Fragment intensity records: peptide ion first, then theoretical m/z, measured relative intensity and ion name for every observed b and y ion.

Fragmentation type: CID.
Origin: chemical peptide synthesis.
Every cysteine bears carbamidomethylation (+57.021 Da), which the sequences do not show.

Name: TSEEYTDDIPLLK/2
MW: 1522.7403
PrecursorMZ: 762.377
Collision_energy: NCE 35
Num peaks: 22
260.197 4 y2
318.130 2 b3
373.281 2 y3
447.172 8 b4
470.334 100 y4
539.295 2 y9++
583.418 14 y5
610.235 10 b5
668.338 11 y11++
698.445 14 y6
711.283 8 b6
711.854 4 y12++
813.472 26 y7
826.310 5 b7
914.519 56 y8
941.337 8 b8
1054.421 44 b9
1077.583 39 y9
1206.625 14 y10
1264.558 3 b11
1335.668 4 y11
1377.642 11 b12

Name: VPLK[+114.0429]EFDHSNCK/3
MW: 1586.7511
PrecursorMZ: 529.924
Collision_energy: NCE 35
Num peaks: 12
197.128 4 b2
323.142 17 y5++
454.190 9 y7++
508.218 13 y4
518.711 9 y8++
639.780 26 y9++
645.277 9 y5
681.393 9 b5
696.322 65 y10++
721.330 9 b11++
744.849 100 y11++
943.488 4 b7

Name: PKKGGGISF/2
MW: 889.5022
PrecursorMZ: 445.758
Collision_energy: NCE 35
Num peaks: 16
166.086 50 y1
226.155 31 b2
253.118 80 y2
319.703 5 b7++
354.250 23 b3
363.219 49 b8++
366.202 1 y3
397.232 1 y8++
411.271 2 b4
423.224 21 y4
468.293 2 b5
525.314 5 b6
537.267 6 y6
638.398 100 b7
665.362 36 y7
725.430 45 b8

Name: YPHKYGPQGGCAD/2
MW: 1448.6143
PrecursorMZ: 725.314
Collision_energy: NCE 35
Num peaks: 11
479.155 2 y5
595.256 100 y11++
623.277 3 b11++
643.783 4 y12++
658.796 6 b12++
689.341 2 b5
704.267 4 y7
761.288 2 y8
924.352 5 y9
1052.447 6 y10
1189.505 2 y11